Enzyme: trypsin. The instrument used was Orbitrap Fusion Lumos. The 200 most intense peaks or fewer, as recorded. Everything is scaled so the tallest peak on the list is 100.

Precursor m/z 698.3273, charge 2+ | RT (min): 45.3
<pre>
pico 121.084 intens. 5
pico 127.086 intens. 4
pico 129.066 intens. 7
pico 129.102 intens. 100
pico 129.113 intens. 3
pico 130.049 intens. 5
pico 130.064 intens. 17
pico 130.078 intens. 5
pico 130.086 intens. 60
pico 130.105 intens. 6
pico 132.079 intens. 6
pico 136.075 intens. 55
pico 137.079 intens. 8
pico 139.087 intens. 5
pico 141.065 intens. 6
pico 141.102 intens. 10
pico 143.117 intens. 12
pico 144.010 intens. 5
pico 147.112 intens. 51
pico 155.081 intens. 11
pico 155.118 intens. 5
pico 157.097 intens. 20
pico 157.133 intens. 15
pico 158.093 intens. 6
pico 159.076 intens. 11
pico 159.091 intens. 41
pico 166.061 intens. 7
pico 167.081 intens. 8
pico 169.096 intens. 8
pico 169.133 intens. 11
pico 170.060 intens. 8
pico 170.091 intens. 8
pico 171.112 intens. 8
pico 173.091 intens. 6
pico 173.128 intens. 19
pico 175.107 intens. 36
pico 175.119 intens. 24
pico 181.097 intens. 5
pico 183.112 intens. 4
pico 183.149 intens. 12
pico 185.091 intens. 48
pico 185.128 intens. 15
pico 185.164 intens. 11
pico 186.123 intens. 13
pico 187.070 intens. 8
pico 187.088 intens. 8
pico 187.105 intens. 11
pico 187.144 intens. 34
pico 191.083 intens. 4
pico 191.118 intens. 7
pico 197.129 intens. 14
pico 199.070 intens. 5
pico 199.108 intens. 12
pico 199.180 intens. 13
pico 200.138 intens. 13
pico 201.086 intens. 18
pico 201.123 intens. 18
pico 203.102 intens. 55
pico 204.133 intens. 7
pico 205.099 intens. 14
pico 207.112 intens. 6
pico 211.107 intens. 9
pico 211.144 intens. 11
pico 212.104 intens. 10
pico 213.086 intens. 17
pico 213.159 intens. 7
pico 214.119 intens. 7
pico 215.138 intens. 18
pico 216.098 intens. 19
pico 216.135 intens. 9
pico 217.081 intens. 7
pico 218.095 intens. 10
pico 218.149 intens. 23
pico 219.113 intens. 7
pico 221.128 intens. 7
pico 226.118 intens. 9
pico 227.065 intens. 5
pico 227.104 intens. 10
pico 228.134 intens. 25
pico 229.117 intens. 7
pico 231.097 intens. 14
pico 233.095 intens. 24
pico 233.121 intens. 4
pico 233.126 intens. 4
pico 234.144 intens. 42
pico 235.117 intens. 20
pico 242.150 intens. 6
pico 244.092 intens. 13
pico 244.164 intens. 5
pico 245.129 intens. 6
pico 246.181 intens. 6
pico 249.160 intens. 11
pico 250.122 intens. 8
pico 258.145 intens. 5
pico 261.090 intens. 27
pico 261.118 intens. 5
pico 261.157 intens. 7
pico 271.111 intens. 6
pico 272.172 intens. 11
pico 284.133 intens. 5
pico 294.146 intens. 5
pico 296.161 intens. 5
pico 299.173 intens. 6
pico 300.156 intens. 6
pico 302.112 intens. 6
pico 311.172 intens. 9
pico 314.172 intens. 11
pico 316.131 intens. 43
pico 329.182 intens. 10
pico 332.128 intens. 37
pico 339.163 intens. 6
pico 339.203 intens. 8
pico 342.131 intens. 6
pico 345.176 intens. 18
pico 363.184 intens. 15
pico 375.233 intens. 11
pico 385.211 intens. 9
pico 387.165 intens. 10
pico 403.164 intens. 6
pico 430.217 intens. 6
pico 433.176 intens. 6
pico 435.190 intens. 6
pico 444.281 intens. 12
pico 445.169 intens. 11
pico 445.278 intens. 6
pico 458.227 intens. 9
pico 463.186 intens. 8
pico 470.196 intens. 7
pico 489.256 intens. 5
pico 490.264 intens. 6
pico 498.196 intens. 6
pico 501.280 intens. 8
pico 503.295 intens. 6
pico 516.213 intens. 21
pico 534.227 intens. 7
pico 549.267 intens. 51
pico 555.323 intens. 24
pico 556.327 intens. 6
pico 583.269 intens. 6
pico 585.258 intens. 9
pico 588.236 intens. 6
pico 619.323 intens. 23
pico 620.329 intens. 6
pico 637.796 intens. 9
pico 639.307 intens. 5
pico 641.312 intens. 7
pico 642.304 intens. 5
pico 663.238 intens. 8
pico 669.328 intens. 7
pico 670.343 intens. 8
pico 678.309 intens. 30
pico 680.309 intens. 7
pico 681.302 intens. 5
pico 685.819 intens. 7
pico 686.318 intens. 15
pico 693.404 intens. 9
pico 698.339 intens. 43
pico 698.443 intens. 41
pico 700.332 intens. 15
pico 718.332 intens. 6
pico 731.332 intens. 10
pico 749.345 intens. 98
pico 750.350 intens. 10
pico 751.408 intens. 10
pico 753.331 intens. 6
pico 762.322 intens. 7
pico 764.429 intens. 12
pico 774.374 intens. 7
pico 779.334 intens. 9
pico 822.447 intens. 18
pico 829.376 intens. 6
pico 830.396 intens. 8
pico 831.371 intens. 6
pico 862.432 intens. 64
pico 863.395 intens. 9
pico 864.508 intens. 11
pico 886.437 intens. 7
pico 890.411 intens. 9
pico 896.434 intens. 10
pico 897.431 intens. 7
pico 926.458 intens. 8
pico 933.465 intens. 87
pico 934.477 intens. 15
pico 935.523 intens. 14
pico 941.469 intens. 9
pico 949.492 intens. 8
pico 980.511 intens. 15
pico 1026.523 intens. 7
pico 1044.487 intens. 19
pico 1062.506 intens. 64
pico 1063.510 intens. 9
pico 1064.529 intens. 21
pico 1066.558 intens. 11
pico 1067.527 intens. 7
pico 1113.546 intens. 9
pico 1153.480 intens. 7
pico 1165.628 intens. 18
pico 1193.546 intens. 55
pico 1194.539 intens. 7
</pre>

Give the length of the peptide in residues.
12 residues long.

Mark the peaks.
147.112 (y1), 234.144 (y2), 363.184 (y3), 549.267 (y4), 678.309 (y5), 749.345 (y6), 862.432 (y7), 933.465 (y8), 1062.506 (y9), 1193.546 (y10), 203.102 (b2), 463.186 (b4), 534.227 (b5), 129.102 (y1-H2O), 130.086 (y1-NH3), 216.135 (y2-H2O), 345.176 (y3-H2O), 731.332 (y6-H2O), 458.227 (y8-H2O²⁺), 1044.487 (y9-H2O), 185.091 (b2-H2O), 316.131 (b3-H2O), 445.169 (b4-H2O), 516.213 (b5-H2O), 700.332 (b7-H2O), 829.376 (b8-H2O), 175.107 (a2), 435.190 (a4), 157.133 (int AI-CO), 173.091 (int EA-CO), 185.128 (int AI), 199.070 (int ES-H2O), 201.086 (int EA), 205.099 (int TM-CO), 217.081 (int ES), 233.095 (int TM), 261.090 (int ME), 296.161 (int EAI-H2O), 314.172 (int EAI), 332.128 (int MEA), 387.165 (int AEW), 433.176 (int TMEA), 159.091 (imm. W), 750.350 (y6 M+1), 1063.510 (y9 M+1), 1194.539 (y10 M+1)

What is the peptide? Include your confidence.
TTMEAIAEWESK
How sure: 0.99
Also possible: n/a